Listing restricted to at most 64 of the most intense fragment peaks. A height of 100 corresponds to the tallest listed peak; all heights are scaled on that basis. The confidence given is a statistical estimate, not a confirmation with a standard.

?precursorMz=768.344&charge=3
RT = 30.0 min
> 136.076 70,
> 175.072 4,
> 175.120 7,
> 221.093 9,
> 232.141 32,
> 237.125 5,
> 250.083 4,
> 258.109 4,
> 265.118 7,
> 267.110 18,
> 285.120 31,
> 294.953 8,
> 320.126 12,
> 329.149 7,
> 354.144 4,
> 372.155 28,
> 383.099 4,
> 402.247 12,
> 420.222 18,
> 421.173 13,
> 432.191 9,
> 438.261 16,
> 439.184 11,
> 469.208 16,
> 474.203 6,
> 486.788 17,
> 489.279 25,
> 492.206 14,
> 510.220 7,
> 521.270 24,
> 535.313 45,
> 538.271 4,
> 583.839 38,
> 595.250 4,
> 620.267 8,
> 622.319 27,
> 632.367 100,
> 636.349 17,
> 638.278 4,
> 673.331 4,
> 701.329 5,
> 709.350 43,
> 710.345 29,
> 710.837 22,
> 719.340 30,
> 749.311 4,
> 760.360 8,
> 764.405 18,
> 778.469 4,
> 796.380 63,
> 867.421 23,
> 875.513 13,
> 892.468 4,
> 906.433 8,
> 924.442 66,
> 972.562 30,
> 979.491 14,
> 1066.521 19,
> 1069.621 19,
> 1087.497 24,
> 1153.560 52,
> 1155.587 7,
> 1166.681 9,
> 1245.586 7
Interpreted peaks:
136.076 → Y immonium
175.072 → b2
175.120 → y1
221.093 → int(YG)
232.141 → y2
237.125 → int(YT-CO)
258.109 → int(QE)
265.118 → int(YT)
320.126 → b3-H2O
329.149 → int(AQE)
420.222 → y4
421.173 → b4-H2O
439.184 → b4
492.206 → b5-H2O
510.220 → b5
521.270 → y5
620.267 → b6-H2O
622.319 → y6
638.278 → b6
709.350 → y7
749.311 → b7-H2O
796.380 → y8
867.421 → y9
906.433 → y10-H2O
924.442 → y10
1087.497 → y11
1245.586 → y13
What it could be:
- SSYTAQEYGAGTYGASSTTSTGR	very strong
Modifications: none
Monoisotopic mass: 2301.9986 Da
Explained intensity: 43%

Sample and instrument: Source organism: Homo sapiens. The data were collected using HCD fragmentation.